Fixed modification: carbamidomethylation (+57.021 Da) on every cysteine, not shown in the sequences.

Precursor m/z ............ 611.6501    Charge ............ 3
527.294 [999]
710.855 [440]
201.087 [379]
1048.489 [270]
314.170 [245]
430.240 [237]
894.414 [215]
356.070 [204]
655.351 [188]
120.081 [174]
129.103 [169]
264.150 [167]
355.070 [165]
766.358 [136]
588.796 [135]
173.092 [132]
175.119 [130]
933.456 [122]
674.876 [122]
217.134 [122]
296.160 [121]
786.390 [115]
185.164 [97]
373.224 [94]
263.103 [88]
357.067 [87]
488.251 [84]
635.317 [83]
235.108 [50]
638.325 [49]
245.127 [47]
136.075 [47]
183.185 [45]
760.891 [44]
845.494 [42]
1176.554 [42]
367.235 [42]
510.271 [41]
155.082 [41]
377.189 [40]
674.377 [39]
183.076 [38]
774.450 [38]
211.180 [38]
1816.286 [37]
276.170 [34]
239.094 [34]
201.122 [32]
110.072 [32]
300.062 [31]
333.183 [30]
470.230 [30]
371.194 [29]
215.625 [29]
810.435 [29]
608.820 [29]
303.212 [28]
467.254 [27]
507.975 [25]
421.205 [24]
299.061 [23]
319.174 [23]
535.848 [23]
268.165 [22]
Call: EALVPFKDFMQPPASR (prob. 0.99)
PTMs: none; Mass error: -0.3 ppm; Backbone bonds with an ion: 12 of 15
Fragment annotation: 175.119 y1, 333.183 y3, 430.240 y4, 215.625 y4++, 527.294 y5, 264.150 y5++, 655.351 y6, 786.390 y7, 933.456 y8, 1048.489 y9, 588.796 y10++, 710.855 y12++, 201.087 b2, 314.170 b3, 245.127 y2-NH3, 510.271 y5-NH3, 638.325 y6-NH3, 319.174 y6-H2O++, 183.076 b2-H2O, 296.160 b3-H2O, 173.092 a2, 235.108 int(DF-CO), 263.103 int(DF), 276.170 int(FK), 373.224 int(PFK), 488.251 int(PFKD), 635.317 int(PFKDF), 766.358 int(PFKDFM), 120.081 imm(F)

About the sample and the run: Source organism: Homo sapiens. Proteolytic enzyme: trypsin. Tandem mass spectra were obtained by HCD.